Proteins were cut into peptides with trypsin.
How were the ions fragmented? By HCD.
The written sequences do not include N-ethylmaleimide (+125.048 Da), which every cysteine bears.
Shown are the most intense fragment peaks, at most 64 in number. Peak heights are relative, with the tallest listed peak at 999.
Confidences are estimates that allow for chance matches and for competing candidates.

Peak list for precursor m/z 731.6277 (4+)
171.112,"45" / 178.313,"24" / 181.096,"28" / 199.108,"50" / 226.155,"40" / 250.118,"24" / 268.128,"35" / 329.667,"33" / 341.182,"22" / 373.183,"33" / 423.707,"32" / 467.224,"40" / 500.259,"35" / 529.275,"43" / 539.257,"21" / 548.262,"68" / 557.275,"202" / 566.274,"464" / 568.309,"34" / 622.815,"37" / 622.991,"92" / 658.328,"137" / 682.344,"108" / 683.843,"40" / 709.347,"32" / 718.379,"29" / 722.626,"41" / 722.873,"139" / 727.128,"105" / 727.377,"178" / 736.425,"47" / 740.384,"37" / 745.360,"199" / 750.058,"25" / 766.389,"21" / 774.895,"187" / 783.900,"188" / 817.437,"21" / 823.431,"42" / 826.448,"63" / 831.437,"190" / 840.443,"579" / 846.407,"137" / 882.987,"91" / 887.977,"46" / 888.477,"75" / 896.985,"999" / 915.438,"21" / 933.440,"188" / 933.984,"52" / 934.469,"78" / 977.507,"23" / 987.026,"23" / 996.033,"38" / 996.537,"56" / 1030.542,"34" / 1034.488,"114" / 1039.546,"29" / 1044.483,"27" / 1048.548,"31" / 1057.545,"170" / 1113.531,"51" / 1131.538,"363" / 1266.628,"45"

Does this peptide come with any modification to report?
Modifications to report: none.

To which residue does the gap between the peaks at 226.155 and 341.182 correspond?
Peak-to-peak difference 115.027; matches aspartate (D), residue mass 115.027.

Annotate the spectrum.
896.985 (b_17(2+)); 840.443 (b_16(2+)); 566.274 (y_11(2+)); 1131.538 (y_11); 557.275 (y_5); 745.360 (y_7); 831.437 (b_16-18(2+)); 933.440 (y_9); 783.900 (b_15(2+)); 774.895 (b_15-18(2+)); 727.377 (p-17(4+)); 1057.545 (b_10); 722.873 (y_14(2+)); 658.328 (y_6); 846.407 (y_8); 1034.488 (y_10); 727.128 (p-18(4+)); 622.991 (y_18(3+)); 888.477 (b_17-17(2+)); 996.537 (b_19(2+)+i); 933.984 (y_18(2+)); 1113.531 (y_11-18); 199.108 (int PT); 887.977 (b_17-18(2+)); 171.112 (int PT-28); 529.275 (b_10(2+)); 823.431 (b_8); 467.224 (y_9(2+)); 226.155 (b_2); 683.843 (b_13(2+)); 996.033 (b_19(2+)); 740.384 (b_14(2+)); 622.815 (y_12(2+)); 500.259 (y_4); 1030.542 (b_20-18(2+)); 568.309 (b_5); 373.183 (y_7(2+)); 329.667 (y_6(2+)); 423.707 (y_8(2+)); 1039.546 (b_20(2+)); 181.096 (int PT-18); 987.026 (b_19-18(2+)); 341.182 (b_3)

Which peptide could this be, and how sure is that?
* KPDLNPSAPHPPDLSLLPTSTSTGSHTR, firm

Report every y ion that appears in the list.
y4, y5, y6, y7, y8, y9, y10, y11, y12, y14 and y18.

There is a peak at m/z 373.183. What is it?
The peak at m/z 373.183 is the ion y_7(2+), which here means the last 7 residues (STGSHTR), charge 2+.

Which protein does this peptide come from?
RNA methyltransferase (FGENESH: predicted gene_10.210, A0A0K3CLD8, Rhodotorula toruloides), residues 21 to 48; it is shared, with other genes numbering 1.